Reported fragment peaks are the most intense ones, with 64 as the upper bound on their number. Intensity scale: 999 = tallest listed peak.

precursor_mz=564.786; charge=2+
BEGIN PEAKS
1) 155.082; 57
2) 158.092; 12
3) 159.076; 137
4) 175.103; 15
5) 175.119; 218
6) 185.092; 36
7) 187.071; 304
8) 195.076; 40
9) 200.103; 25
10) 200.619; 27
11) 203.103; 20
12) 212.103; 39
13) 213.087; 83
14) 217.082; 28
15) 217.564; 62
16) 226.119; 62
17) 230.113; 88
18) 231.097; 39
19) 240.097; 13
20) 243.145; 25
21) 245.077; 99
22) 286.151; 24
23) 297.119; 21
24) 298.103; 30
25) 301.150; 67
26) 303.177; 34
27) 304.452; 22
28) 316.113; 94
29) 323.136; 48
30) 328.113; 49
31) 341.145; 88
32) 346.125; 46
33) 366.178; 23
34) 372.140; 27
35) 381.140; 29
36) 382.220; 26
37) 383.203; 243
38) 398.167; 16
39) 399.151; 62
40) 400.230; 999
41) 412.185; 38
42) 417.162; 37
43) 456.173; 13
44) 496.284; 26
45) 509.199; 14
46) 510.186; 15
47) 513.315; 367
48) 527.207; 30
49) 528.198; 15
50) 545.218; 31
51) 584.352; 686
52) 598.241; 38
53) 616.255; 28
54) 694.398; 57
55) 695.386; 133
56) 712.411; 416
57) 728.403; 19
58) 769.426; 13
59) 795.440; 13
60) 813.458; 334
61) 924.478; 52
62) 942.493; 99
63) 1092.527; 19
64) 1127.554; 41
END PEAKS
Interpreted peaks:
175.119: y1
303.177: y2
400.230: y3
513.315: y4
616.255: b6
158.092: y1-NH3
286.151: y2-NH3
382.220: y3-H2O
383.203: y3-NH3
496.284: y4-NH3
598.241: b6-H2O
298.103: internal-EAD-H2O
316.113: internal-EAD
Peptide: KEADGDLPQR, 90%
Mods: none | Calculated mass: 1127.5571 Da | Matched intensity: 36% | Protein match: Protein phosphatase 1 regulatory subunit 26 (PPP1R26, Q5T8A7) | Position in protein: 382-391 | Taxon: Homo sapiens | Measured neutral mass: 1127.557 Da | Stretches of unproven order: K1-D6

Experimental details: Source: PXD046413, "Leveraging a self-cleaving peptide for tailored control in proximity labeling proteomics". Sample: Homo sapiens. For digestion, trypsin was used. The experiment used Q Exactive HF as its mass spectrometer. Processing: isotope clusters collapsed and converted to charge 1; other peaks left as measured.